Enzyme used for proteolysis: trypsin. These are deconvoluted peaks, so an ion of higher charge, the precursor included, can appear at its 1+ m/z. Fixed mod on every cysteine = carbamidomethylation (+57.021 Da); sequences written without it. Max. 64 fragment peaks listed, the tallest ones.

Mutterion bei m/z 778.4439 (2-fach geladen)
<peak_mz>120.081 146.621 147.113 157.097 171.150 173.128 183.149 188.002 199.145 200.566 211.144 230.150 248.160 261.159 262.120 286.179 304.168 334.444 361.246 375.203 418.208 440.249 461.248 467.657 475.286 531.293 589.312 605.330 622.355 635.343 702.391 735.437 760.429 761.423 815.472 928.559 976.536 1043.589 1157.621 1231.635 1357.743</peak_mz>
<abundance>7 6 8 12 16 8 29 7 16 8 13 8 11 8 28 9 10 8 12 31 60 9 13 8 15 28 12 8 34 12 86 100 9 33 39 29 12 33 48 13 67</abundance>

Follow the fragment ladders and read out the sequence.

The neutral mass of the precursor (m/z 778.4439, 2+) is 1554.873 Da.

y ladder, starting at 19.018 for water plus a proton, read from the C-terminus:
y 461.248: +442.230 = an unassigned stretch
y 589.312: +128.064 = Q
y 702.391: +113.079 = L/I
y 815.472: +113.081 = L/I
y 928.559: +113.087 = L/I
y 1043.589: +115.030 = D
y 1157.621: +114.032 = N
y 1357.743: +200.122 = a gap that could be L/I + S, or T + V
Final y -> MH+: 198.14 = a gap consistent with V + V

In the b series, reading runs from the N-terminus and begins at a proton (1.007):
b2 199.145: +198.138 = a gap consistent with V + V
b3 286.179: +87.034 = S

Across the two ladders, b 286.179 to the complement of y 1157.621: 113.09 = L/I

The steps fix (198.138 Da)SLNDLLLQ(442.230 Da), where a mass stands for residues that they leave open. L = Leu or Ile.

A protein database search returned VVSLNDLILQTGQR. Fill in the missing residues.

- VV: calculated 198.137, observed 198.138
- TGQR: calculated 442.229, observed 442.230
Calculated mass 1554.873 Da; observed 1554.873 Da.

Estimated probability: 0.99
Assignments:
- y6+, 702.391
- y12+, 1357.743
- y10+, 1157.621
- y7+, 815.472
- y9+, 1043.589
- y8+, 928.559
- b2+, 199.145
- a2+, 171.150
- y4+, 461.248
- y5+, 589.312
- b3+, 286.179